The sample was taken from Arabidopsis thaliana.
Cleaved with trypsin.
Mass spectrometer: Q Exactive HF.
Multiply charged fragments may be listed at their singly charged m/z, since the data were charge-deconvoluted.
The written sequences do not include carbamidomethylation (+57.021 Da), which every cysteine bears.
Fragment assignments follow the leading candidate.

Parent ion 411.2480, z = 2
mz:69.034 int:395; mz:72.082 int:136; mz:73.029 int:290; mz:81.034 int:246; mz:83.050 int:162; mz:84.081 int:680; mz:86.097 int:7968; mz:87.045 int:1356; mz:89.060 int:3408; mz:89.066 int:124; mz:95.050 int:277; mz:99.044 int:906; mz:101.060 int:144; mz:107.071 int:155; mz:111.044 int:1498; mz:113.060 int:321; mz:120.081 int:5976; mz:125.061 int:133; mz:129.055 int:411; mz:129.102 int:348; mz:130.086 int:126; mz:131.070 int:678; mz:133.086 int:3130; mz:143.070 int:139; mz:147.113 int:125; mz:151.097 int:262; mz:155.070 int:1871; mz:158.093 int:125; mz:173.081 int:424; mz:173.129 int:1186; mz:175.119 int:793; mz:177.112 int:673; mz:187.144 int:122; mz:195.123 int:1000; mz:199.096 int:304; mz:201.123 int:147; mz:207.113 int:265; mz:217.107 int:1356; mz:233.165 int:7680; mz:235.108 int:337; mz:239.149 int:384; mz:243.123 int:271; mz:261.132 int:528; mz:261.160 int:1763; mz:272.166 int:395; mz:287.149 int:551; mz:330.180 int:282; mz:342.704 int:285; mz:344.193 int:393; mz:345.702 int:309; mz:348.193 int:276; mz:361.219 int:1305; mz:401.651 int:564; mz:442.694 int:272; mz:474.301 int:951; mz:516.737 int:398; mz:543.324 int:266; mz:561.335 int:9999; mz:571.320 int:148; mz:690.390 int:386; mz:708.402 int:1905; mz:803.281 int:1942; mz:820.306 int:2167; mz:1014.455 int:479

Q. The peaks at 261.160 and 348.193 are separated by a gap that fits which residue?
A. Observed 87.033, residue mass 87.032, matched to serine (S).

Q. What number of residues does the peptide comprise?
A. It contains 7 residues.

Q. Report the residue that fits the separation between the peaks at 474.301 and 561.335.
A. Between the peaks lies a gap of 87.034, matching serine (S), for which the residue mass is 87.032.

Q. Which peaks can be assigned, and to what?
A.
| m/z | ion |
|---|---|
| 72.082 | imm(V) |
| 86.097 | imm(L/I) |
| 120.081 | imm(F) |
| 158.093 | y1-NH3 |
| 173.129 | int SI-CO |
| 175.119 | y1 |
| 201.123 | int SI |
| 207.113 | int FS-CO |
| 233.165 | a2 |
| 235.108 | int FS |
| 261.160 | b2 |
| 272.166 | y5-H2O++ |
| 330.180 | b3-H2O |
| 344.193 | y3-NH3 |
| 345.702 | y6-H2O++ |
| 348.193 | b3 |
| 361.219 | y3 |
| 474.301 | y4 |
| 543.324 | y5-H2O |
| 561.335 | y5 |
| 690.390 | y6-H2O |
| 708.402 | y6 |

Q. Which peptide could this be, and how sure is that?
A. LFSISVR
Reliability: secure, 99%